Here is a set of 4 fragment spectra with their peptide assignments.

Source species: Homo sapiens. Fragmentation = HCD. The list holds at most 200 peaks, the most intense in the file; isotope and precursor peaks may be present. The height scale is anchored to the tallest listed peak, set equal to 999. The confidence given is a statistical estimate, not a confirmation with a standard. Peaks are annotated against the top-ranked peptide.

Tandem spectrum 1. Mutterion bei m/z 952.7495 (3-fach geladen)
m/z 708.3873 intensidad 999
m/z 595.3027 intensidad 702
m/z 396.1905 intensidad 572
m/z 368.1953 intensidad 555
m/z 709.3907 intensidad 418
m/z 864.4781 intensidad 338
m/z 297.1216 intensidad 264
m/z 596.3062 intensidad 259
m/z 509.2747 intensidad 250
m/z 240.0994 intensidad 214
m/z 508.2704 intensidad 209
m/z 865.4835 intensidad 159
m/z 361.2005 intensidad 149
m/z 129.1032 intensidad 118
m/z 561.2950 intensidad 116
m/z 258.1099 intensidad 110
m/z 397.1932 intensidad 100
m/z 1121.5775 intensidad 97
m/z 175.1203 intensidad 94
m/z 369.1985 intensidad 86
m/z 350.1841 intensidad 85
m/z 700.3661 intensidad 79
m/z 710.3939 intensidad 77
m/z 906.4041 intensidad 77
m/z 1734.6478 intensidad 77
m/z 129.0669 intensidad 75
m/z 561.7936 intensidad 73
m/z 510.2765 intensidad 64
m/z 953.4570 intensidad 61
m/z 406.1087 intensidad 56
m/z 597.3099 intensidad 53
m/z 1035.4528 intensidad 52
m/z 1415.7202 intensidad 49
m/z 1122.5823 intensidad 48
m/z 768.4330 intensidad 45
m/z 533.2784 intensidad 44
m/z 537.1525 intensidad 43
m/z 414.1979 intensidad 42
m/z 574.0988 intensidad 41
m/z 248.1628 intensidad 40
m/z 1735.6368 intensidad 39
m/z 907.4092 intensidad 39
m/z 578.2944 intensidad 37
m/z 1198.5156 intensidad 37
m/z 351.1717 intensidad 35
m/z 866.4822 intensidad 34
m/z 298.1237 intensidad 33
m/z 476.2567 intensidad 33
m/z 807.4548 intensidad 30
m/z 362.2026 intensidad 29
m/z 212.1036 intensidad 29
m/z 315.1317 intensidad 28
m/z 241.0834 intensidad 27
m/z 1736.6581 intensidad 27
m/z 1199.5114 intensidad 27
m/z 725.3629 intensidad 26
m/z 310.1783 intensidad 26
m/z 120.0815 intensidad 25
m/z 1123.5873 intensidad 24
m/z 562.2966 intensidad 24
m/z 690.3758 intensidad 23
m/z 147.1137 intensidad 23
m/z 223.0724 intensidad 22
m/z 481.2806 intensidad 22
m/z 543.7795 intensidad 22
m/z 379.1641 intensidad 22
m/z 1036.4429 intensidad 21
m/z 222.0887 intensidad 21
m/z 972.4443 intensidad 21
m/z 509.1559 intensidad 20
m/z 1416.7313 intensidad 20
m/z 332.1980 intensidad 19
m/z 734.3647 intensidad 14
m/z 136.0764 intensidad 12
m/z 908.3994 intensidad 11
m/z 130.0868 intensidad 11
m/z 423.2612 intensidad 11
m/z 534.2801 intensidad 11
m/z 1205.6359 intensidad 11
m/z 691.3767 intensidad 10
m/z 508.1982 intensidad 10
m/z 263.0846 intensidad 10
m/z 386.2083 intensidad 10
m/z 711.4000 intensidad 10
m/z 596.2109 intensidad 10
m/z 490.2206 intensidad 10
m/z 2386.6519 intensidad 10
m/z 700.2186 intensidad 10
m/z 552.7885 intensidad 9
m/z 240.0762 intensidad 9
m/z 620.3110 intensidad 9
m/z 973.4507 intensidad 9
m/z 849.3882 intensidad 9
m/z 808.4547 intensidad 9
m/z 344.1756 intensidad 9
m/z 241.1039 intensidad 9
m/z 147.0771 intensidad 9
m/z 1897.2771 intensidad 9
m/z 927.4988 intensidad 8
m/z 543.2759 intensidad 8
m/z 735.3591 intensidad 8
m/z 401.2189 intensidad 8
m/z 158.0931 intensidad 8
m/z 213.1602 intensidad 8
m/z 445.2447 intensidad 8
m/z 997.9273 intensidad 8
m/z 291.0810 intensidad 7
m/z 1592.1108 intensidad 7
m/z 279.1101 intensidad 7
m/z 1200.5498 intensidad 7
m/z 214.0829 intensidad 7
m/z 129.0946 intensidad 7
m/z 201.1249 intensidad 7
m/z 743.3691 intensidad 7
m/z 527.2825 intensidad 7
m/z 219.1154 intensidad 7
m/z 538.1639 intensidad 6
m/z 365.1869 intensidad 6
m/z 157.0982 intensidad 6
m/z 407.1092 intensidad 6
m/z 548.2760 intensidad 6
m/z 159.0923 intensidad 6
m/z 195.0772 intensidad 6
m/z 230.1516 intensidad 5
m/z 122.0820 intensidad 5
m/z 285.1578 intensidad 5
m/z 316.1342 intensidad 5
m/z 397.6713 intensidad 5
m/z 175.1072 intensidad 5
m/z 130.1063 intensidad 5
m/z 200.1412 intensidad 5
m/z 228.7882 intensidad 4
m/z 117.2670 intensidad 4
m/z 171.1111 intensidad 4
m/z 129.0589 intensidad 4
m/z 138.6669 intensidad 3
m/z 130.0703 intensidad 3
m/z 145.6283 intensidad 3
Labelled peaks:
mz,ion
129.10,y1-H2O
906.40,y9
1734.65,y15-NH3
1035.45,y10
533.28,y5
248.16,y2
1735.64,y15-NH3 iso1
907.41,y9 iso1
1198.52,y11
476.26,y4
1199.51,y11 iso1
120.08,immonium F
147.11,y1
136.08,immonium Y
130.09,y1-NH3
534.28,y5 iso1
620.31,y6
849.39,y8
230.15,y2-H2O
130.11,y1-H2O iso1
Leading candidate: [+42.0106]-YVTGNVTATRC[+57.0215]FDMYEGDNSGPMTK
Confidence: fairly high

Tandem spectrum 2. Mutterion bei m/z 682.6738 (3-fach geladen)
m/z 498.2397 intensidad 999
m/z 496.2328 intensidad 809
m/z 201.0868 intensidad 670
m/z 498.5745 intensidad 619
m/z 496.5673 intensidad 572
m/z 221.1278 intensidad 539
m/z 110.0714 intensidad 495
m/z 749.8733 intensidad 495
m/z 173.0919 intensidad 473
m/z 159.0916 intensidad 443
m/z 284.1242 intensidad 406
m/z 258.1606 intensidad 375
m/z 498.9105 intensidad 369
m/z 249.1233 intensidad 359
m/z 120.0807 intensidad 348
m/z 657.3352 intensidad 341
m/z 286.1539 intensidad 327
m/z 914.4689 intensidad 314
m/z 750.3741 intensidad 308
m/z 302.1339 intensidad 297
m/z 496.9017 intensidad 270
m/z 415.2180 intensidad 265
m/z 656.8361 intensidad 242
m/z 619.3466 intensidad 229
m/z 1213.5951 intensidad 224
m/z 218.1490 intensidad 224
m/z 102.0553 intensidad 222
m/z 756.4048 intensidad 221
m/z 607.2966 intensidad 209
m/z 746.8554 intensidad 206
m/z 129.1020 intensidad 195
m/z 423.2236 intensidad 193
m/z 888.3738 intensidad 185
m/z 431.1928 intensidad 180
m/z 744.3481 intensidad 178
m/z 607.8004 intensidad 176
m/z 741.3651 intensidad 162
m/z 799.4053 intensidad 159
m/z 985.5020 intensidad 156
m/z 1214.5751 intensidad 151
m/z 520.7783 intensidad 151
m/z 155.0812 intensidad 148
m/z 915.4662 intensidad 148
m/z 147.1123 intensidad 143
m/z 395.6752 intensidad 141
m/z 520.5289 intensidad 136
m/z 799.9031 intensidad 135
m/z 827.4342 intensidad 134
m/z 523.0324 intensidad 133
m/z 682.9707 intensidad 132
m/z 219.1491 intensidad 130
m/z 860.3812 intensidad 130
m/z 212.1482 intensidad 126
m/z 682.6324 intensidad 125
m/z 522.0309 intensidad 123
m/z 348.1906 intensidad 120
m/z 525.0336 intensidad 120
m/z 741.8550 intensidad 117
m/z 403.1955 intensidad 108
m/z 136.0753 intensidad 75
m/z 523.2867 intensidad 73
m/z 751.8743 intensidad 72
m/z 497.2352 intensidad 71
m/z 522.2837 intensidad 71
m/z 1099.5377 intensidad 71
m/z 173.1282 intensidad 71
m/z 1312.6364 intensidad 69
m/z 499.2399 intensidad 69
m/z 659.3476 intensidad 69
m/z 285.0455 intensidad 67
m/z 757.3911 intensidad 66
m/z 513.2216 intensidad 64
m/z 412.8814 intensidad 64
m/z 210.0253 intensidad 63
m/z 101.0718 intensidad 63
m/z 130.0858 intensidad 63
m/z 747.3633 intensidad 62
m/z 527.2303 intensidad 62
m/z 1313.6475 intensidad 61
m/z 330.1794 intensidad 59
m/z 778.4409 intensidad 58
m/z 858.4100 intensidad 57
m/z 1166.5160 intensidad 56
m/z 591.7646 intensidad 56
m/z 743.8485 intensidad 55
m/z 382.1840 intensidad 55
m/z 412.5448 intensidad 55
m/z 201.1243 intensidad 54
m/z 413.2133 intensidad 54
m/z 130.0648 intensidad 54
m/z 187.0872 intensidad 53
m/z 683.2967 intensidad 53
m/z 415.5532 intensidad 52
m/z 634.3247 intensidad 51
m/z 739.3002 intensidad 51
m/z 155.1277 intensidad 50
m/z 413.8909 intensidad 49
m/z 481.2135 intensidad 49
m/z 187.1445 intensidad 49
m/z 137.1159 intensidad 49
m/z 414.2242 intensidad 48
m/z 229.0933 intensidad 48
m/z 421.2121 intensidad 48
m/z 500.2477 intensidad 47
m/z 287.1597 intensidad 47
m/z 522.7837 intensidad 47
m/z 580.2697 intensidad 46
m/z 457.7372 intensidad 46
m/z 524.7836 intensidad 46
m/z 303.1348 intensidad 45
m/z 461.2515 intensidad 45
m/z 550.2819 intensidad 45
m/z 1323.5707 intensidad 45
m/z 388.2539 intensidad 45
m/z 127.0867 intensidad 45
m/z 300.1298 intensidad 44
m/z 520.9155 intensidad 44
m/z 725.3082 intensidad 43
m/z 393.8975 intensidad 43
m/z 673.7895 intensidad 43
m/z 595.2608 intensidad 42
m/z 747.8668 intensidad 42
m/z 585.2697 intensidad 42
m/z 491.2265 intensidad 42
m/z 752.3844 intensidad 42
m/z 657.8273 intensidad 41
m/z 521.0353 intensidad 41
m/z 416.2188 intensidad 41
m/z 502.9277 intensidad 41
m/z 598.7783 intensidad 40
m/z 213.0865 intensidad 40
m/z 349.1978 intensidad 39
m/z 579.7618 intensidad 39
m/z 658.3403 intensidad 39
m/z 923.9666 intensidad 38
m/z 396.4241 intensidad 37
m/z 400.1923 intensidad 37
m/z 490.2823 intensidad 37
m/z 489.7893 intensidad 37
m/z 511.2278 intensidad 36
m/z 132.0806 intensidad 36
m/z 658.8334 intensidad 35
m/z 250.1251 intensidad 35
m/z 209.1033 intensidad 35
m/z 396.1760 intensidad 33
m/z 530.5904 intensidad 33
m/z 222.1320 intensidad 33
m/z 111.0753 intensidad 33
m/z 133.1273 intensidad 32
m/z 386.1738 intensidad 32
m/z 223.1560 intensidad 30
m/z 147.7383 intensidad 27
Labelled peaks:
mz,ion
201.09,b2
221.13,int(TF-CO)
110.07,immonium H
749.87,y14^2
173.09,a2
159.09,immonium W
284.12,b3-H2O
258.16,int(VW-CO)
249.12,int(TF)
120.08,immonium F
657.34,y13^2 iso1
286.15,int(VW)
914.47,y9
750.37,y14^2 iso1
302.13,b3
656.84,y13^2
619.35,y6
1213.60,y12
218.15,y2
102.06,immonium E
756.40,y7
607.30,y12^2
129.10,y1-H2O
431.19,b4-H2O
607.80,y12^2 iso1
741.37,y14-NH3^2
799.41,y15^2
985.50,y10
915.47,y9 iso1
147.11,y1
799.90,y15^2 iso1
827.43,y8
348.19,int(TFV)
1099.54,y11
101.07,immonium Q
130.09,y1-NH3
330.18,int(TFV-H2O)
201.12,y2-NH3
229.09,int(NN)
287.16,int(VW) iso1
457.74,y9^2
303.13,b3 iso1
550.28,y11^2
300.13,int(NNA)
598.78,y12-NH3^2
250.13,int(TF) iso1
209.10,int(AH)
222.13,int(TF-CO) iso1
111.08,immonium H iso1
Leading candidate: AETFVWVNNASAHSQSVAK
Confidence: high

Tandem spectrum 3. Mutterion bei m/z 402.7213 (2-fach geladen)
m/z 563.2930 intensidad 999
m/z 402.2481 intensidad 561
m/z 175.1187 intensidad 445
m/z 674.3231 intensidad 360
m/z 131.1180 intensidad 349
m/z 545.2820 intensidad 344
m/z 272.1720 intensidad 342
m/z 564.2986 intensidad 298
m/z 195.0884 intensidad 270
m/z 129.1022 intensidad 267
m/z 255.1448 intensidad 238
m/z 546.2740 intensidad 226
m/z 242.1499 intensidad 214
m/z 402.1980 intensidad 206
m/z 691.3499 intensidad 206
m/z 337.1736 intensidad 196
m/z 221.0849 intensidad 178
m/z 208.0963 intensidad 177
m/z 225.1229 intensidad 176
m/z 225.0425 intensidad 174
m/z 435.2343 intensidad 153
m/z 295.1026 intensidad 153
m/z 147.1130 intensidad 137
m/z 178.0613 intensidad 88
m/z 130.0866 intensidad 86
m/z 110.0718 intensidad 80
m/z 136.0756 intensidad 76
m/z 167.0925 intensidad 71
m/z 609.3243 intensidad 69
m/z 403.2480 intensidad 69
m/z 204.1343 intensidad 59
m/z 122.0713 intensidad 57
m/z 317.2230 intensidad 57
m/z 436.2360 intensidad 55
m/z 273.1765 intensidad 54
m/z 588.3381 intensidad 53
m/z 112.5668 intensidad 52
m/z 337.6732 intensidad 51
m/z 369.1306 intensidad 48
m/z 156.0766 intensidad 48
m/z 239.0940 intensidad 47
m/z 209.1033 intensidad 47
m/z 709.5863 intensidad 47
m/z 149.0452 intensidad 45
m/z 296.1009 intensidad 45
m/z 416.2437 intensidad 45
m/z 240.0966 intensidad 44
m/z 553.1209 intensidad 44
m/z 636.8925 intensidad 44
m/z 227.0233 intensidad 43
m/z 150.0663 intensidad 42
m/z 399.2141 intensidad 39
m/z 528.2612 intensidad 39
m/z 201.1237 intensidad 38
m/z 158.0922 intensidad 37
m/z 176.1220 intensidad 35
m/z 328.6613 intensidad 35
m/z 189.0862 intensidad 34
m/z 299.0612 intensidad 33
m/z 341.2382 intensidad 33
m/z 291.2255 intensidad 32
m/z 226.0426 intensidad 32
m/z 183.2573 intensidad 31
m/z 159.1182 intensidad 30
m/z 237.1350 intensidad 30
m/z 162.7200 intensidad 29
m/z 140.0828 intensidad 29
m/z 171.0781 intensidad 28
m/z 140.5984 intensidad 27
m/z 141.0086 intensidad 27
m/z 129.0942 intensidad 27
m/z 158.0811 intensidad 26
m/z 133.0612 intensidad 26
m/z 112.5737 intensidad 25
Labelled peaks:
mz,ion
563.29,y4
175.12,y1
674.32,y5-NH3
545.28,y4-H2O
272.17,y2
564.30,y4 iso1
255.14,y2-NH3
242.15,b2
691.35,y5
225.12,b2-NH3
435.23,y3
136.08,immonium Y
436.24,y3 iso1
273.18,y2 iso1
158.09,y1-NH3
176.12,y1 iso1
Leading candidate: LQQYPR
Confidence: high

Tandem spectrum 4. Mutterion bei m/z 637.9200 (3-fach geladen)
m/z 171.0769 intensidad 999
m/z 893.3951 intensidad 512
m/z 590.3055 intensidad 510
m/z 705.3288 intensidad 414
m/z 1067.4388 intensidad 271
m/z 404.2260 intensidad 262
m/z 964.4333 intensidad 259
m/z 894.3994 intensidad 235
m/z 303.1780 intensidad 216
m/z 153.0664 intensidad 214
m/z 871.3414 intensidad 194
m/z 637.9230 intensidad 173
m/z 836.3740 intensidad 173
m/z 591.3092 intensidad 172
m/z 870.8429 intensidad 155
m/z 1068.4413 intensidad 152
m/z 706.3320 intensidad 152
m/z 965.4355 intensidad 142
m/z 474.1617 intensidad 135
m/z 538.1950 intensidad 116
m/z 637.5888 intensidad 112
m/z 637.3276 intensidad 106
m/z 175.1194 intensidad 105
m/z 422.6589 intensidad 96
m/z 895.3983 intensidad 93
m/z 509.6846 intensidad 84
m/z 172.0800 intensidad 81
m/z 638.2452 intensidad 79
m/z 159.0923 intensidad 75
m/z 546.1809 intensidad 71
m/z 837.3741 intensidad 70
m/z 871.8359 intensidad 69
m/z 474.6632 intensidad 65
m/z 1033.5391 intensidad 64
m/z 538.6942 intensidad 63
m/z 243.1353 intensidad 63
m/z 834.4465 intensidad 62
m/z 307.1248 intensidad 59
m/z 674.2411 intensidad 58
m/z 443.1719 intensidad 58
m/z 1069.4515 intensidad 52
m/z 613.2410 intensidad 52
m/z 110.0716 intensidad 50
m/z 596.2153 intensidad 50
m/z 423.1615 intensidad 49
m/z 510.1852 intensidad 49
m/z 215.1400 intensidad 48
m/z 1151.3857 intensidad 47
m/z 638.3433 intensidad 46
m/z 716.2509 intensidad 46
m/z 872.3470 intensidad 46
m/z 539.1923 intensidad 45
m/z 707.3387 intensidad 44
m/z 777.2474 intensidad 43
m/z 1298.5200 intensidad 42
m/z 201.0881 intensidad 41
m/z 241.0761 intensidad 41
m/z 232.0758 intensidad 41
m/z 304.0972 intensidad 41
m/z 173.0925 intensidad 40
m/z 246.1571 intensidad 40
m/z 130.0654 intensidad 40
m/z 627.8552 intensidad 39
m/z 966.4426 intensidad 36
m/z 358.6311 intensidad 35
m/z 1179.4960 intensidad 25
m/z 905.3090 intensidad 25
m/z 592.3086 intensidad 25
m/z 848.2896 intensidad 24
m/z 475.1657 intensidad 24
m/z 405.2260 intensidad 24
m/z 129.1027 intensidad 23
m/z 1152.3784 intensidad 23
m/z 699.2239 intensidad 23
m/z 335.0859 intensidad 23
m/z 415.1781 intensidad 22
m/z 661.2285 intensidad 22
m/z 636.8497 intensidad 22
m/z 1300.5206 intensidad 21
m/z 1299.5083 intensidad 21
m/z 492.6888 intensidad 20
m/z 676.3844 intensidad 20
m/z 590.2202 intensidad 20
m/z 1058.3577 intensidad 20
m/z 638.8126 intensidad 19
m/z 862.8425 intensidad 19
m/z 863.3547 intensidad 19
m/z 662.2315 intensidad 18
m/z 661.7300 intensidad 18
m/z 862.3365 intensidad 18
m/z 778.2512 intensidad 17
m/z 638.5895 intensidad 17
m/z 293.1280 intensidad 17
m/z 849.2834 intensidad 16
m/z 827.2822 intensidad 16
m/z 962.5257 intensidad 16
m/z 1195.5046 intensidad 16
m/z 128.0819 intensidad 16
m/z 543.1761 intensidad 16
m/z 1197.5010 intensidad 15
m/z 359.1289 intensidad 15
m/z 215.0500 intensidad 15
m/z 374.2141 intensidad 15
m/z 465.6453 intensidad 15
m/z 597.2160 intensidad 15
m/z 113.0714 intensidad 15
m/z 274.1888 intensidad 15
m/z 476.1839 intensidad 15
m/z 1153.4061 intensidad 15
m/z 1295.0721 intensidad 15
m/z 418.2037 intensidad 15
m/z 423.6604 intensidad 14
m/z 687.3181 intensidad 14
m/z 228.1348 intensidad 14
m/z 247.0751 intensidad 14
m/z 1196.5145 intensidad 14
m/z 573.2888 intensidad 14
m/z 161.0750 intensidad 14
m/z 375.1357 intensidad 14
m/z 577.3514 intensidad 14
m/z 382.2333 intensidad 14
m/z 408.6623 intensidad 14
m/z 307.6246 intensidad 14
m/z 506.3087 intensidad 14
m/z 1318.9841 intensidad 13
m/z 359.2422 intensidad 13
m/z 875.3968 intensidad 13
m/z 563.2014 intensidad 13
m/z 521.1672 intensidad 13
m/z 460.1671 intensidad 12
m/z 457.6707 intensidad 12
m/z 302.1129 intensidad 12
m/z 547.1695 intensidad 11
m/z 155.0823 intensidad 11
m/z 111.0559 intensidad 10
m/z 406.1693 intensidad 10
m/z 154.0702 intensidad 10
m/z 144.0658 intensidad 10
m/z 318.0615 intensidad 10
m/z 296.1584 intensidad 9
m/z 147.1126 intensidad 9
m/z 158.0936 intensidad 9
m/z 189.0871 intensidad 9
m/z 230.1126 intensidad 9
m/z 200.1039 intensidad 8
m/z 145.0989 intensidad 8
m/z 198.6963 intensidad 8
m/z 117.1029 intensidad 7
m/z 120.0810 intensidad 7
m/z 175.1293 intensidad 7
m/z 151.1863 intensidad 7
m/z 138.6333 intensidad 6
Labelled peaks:
mz,ion
893.40,y8
590.31,y5
705.33,y6
404.23,y4
964.43,y9
894.40,y8 iso1
303.18,y3
836.37,y7
591.31,y5 iso1
706.33,y6 iso1
965.44,y9 iso1
175.12,y1
895.40,y8 iso2
159.09,immonium W
837.37,y7 iso1
110.07,immonium H
707.34,y6 iso2
304.10,int(GMD)
246.16,y2
966.44,y9 iso2
592.31,y5 iso2
405.23,y4 iso1
1058.36,b9-H2O
687.32,y6-H2O
375.14,int(AGMD)
158.09,y1-NH3
230.11,int(TGA)
Leading candidate: TTC[+57.0215]HC[+57.0215]QC[+57.0215]AGMDWTGAR
Confidence: high